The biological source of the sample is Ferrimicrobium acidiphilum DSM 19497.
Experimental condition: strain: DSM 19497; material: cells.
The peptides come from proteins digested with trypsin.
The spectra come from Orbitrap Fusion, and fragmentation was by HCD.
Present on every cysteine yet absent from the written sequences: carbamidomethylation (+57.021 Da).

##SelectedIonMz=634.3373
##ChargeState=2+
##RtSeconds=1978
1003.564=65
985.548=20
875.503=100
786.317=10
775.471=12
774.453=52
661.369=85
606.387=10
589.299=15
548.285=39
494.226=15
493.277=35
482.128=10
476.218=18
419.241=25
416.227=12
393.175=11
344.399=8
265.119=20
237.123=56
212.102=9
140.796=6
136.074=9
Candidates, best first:
1. TYQTIIEPFR, probability 99%
PTMs: none; Theoretical neutral mass: 1266.6608 Da; Mass error: -0.6 ppm; Matched intensity: 88%; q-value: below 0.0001; Protein: Tyrosine phenol-lyase (tpl, A0A0D8FQH8); Stretches of unproven order: T1-Y2, P8-R10
Identified fragments: 136.074 Imm-Y, 237.123 a2, 265.119 b2, 393.175 b3, 419.241 y3, 476.218 b4-H2O, 493.277 y8-H2O++, 494.226 b4, 548.285 y4, 589.299 b5-H2O, 661.369 y5, 774.453 y6, 875.503 y7, 985.548 y8-H2O, 1003.564 y8